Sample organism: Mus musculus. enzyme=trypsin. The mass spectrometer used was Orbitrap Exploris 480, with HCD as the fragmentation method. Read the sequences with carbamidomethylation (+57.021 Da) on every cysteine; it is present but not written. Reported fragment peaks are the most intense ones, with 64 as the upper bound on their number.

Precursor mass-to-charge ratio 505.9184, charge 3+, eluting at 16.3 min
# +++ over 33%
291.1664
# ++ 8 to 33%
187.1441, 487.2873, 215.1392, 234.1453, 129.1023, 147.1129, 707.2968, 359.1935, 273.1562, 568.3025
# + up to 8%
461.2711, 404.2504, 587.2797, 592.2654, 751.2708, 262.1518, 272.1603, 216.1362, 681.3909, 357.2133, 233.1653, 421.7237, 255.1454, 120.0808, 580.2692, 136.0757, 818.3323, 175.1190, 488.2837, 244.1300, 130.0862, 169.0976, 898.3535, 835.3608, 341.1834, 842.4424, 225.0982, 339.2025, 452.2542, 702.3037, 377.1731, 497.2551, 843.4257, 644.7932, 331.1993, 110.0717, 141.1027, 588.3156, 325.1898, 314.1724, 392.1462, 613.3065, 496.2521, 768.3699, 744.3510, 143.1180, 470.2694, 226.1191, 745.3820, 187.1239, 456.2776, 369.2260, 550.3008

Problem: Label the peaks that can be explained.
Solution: 175.12 y1 +R, 262.15 y2 +S, 377.17 y3 +D, 592.27 y5 +SQ, 707.30 y6 +D, 835.36 y7 +Q, 580.27 y11++, 244.13 b2 +DK, 357.21 b3 +I, 568.30 b6 +PGG, 681.39 b7 +L, 818.33 y7-NH3, 226.12 b2-H2O, 339.20 b3-H2O, 550.30 b6-H2O, 497.26 b10-H2O++, 216.14 a2

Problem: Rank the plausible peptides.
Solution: DKIPGGLQDSQDSR
Estimated confidence: 0.99

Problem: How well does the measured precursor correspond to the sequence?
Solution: Error +0.6 ppm vs. calculated m/z 505.9181.

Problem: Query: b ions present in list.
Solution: b2, b3, b6 and b7.